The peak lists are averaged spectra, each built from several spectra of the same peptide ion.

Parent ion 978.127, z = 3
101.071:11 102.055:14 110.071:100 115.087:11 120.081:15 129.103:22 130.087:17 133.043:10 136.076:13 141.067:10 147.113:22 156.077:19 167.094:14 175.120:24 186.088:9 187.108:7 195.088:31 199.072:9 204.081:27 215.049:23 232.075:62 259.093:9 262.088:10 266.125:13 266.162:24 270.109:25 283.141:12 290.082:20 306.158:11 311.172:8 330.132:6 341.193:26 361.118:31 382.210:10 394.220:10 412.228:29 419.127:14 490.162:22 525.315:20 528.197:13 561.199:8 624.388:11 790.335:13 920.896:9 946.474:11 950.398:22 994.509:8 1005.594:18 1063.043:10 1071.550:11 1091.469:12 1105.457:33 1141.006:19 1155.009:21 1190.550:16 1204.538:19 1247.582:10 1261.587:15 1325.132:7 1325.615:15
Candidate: AC(cam)EEAAEGQVVSPVNFNSPGQVVIAGHK + a potassium ion in place of a proton (+37.956 Da) (site open)
Confidence: good
Runners-up: none in contention
From protein: Malonyl CoA-acyl carrier protein transacylase (fabD, P0AAI9)
Annotated peaks: 147.113 is y1; 341.193 is y3; 412.228 is y4; 525.315 is y5; 624.388 is y6; 1005.594 is y10; 232.075 is b2; 361.118 is b3; 490.162 is b4; 561.199 is b5; 129.103 is y1-H2O; 130.087 is y1-NH3; 266.162 is y2-H2O; 394.220 is y4-H2O; 204.081 is a2; 266.125 is internal AGH; 283.141 is internal PGQ; 311.172 is internal PVN; 330.132 is internal EEA; 382.210 is internal PGQV; 419.127 is internal C(cam)EE; 101.071 is Imm-Q; 102.055 is Imm-E; 110.071 is Imm-H; 120.081 is Imm-F; 133.043 is Imm-C(cam)

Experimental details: The sample material stems from Escherichia coli. Peptides were fragmented with HCD.